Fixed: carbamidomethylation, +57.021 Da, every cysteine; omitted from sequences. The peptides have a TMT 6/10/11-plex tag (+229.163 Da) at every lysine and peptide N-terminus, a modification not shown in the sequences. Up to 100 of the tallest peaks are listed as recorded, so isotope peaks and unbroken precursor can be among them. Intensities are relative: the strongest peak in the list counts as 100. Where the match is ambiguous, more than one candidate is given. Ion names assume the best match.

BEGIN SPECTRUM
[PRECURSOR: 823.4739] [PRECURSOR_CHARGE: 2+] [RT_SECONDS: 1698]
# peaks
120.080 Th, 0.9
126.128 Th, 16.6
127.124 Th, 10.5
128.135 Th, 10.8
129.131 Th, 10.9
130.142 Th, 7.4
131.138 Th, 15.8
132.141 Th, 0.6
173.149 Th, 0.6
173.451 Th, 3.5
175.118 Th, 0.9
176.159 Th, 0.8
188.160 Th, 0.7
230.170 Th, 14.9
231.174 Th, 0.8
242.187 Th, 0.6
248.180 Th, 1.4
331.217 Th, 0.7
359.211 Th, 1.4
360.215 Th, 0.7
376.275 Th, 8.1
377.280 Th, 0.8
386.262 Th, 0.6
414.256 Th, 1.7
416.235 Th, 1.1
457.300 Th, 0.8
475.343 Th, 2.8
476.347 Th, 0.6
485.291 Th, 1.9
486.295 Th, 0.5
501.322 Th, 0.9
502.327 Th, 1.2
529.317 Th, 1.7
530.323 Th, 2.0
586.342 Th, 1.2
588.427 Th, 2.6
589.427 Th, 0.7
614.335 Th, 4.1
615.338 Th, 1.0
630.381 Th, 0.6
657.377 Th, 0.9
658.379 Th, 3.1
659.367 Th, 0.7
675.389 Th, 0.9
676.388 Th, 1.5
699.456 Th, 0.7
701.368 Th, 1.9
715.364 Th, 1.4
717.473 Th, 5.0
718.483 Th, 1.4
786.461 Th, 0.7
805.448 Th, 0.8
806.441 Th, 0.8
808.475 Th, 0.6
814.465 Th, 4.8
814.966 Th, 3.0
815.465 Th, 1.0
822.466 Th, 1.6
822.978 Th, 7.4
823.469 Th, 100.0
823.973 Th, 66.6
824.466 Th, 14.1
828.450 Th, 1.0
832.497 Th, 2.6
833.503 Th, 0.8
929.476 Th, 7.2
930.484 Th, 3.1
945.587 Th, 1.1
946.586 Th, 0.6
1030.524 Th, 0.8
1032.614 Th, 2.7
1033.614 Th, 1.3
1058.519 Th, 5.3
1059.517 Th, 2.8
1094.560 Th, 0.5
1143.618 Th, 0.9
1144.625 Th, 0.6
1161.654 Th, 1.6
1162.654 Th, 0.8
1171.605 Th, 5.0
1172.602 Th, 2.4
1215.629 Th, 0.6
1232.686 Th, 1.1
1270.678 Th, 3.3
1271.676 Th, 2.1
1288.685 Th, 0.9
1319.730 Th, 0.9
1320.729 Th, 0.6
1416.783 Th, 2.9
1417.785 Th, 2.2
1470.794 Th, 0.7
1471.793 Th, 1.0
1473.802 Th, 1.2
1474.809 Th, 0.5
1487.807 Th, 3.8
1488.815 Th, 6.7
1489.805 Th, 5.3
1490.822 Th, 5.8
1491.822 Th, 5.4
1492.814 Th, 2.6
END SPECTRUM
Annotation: 823.469 [precursor 2+], 823.973 [precursor 2+ iso1], 126.128 [reporter], 131.138 [reporter], 230.170 [cleaved tag], 129.131 [reporter], 128.135 [reporter], 127.124 [reporter], 376.275 [y1], 130.142 [reporter], 929.476 [b7], 1058.519 [b8], 717.473 [y4], 1171.605 [b9], 814.465 [b6], 614.335 [b4], 1270.678 [b10], 930.484 [b7 iso1], 475.343 [y2], 1059.517 [b8 iso1], 1032.614 [y7], 832.497 [y5], 588.427 [y3], 1172.602 [b9 iso1], 1271.676 [b10 iso1], 701.368 [b5], 485.291 [b3], 414.256 [b2], 1161.654 [y8], 718.483 [y4 iso1], 1033.614 [y7 iso1], 586.342 [a4], 945.587 [y6], 1232.686 [y9], 615.338 [b4 iso1], 815.465 [b6 iso1], 1319.730 [y10], 833.503 [y5 iso1], 377.280 [y1 iso1], 1162.654 [y8 iso1], 457.300 [a3], 231.174 [cleaved tag iso1], 1030.524 [a8], 786.461 [a6], 699.456 [y4-H2O], 589.427 [y3 iso1], 476.347 [y2 iso1], 132.141 [reporter iso1], 1320.729 [y10 iso1], 946.586 [y6 iso1], 386.262 [a2], 486.295 [b3 iso1]
Proposed sequence: PSAESLDELVK
Probability: 0.99
Close rivals: nothing close
Mass error: -0.5 ppm
Explained intensity: 78%
Bond coverage: 10 of 10
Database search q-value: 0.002

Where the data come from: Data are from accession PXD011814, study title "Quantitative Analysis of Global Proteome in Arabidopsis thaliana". The sample was taken from Arabidopsis thaliana. Recorded for this sample: material: seedling. enzyme=trypsin. Fragmentation was carried out by HCD, with Q Exactive as the instrument.